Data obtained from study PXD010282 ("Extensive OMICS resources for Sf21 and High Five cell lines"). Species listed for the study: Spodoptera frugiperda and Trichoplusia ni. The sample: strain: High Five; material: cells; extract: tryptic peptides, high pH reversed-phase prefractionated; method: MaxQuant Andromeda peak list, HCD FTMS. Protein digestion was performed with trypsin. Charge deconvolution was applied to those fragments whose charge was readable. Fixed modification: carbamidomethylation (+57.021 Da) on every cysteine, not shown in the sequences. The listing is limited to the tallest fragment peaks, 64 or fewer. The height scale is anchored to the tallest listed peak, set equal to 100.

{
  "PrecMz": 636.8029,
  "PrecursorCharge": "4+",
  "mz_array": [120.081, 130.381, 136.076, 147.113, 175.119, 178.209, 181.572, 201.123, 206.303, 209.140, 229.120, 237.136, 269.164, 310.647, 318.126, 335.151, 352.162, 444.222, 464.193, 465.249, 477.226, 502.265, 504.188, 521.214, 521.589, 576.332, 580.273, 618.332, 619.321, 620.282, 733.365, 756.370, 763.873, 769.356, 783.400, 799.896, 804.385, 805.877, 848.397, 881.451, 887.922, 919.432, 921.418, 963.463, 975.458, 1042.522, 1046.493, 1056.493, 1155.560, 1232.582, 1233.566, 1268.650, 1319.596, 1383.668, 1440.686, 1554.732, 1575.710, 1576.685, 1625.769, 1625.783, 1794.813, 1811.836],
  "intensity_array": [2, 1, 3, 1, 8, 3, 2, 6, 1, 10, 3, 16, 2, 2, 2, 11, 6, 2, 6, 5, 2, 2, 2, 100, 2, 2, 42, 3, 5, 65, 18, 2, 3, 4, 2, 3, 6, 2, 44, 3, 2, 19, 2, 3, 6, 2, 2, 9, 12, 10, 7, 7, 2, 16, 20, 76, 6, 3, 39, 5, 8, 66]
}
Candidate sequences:
* HVDIDPGNAHVLDGNAADLVGECR (0.99)
Mods: only the fixed ones; Molecular formula: C105H166N34O38S; Calculated mass: 2543.1823 Da; Bond coverage: 19 of 23; From protein: Glucosamine-6-phosphate isomerase (LOC113500327, A0A7E5W9J8); Location: 96-119; Taxon: Trichoplusia ni; Precursor neutral mass: 2543.182 Da
Peak identities: 175.119 y1; 335.151 y2; 464.193 y3; 521.214 y4; 620.282 y5; 310.647 y5++; 733.365 y6; 237.136 b2; 352.162 b3; 465.249 b4; 580.273 b5; 848.397 b8; 919.432 b9; 1056.493 b10; 1155.560 b11; 1268.650 b12; 1383.668 b13; 1440.686 b14; 1554.732 b15; 1625.769 b16; 1811.836 b18; 318.126 y2-NH3; 504.188 y4-NH3; 769.356 b15-NH3++; 804.385 b16-H2O++; 1794.813 b18-NH3; 209.140 a2; 201.123 DI-CO internal; 229.120 DI internal